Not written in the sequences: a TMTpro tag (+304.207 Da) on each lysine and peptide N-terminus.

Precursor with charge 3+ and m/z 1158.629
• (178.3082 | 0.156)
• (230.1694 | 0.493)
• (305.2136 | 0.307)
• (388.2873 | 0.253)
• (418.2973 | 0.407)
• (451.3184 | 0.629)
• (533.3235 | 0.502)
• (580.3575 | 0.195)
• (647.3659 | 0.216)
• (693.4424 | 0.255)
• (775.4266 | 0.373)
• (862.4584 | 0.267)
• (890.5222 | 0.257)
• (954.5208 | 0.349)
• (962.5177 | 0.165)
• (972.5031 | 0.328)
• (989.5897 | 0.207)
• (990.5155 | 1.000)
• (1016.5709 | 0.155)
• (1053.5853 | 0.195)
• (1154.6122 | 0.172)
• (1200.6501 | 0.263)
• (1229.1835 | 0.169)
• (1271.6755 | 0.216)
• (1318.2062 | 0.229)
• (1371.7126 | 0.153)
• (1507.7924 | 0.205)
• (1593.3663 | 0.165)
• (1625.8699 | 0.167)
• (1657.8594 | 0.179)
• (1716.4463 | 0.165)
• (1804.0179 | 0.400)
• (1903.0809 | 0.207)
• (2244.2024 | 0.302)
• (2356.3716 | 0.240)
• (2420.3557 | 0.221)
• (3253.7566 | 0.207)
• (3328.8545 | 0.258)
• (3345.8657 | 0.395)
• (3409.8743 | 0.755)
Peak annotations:
y1 +K: 451.3184
y2 +E: 580.3575
y3 +L: 693.4424
y5 +NM(+15.99): 954.5208
y6 +V: 1053.5853
b1 +I: 418.2973
b2 +D: 533.3235
b3 +N: 647.3659
b4 +Q: 775.4266
b5 +S: 862.4584
b6 +Q: 990.5155
b8 +PL: 1200.6501
b10 +GN: 1371.7126
b11 +K: 1804.0179
b12 +V: 1903.0809
b13(2+) +E: 1016.5709
b15(2+) +M(+15.99)E: 1154.6122
y5-CH4SO: 890.5222
y6-CH4SO: 989.5897
y10-CH4SO: 1507.7924
y16-CH4SO: 2420.3557
b6-H2O: 972.5031
b15-CH4SO: 2244.2024
a6: 962.5177
tag ion: 305.2136
Sequence: IDNQSQPLGNKVEM(+15.99)EIVNM(+15.99)LEK (prob. 0.99)
Modifications: oxidation on M14 and oxidation on M19 | Elemental formula: C131[13C]21H256N32[15N]6O48S2 | Bond coverage: 17 of 21 | From protein: Tropomodulin-1 (Tmod1, P49813) | Protein positions: 287-308 | Protein's organism: Mus musculus

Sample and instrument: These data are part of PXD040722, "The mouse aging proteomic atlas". The biological source of the sample is Mus musculus. Sample details: strain: C57BL/6J; genotype: wild type; mixed in run: ages 6, 15, 24 and 30 months. The peptides come from proteins digested with trypsin. Instrument: Orbitrap Fusion Lumos.